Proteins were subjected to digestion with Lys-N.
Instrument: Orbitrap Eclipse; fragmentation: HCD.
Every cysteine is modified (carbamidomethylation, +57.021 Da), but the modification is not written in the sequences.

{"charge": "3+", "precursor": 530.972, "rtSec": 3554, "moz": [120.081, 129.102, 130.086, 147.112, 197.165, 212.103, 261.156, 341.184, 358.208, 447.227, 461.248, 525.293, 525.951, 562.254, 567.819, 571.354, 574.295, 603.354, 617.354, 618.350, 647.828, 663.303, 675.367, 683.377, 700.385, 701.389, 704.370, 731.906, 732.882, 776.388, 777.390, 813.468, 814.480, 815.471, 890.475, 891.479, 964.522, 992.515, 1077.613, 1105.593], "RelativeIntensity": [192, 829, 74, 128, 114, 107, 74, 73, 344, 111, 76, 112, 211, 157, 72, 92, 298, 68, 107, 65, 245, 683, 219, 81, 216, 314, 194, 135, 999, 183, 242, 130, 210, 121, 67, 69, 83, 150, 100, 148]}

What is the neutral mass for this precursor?
With 1.00728 as the proton mass, (m/z − 1.00728) × 3 = 1589.894 Da.

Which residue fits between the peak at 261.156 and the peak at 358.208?
For a gap of 97.052, the match is proline (P), with residue mass 97.053.

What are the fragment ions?
147.112 -> y1 +K, 261.156 -> y2 +N, 358.208 -> y3 +P, 675.367 -> y11++, 731.906 -> y12++ +L, 567.819 -> b9++, 129.102 -> y1-H2O, 130.086 -> y1-NH3, 341.184 -> y3-NH3, 704.370 -> y6-NH3, 525.293 -> prec-NH3+++, 120.081 -> F immonium

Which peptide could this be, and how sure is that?
KLDFLRPYTVPNK
Certainty: confident, 99%
Alternatives: none

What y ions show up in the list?
y1, y2, y3, y11 and y12.

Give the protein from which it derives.
Proteasome subunit beta type-7 (PSMB7, Q99436), residues 225 to 237.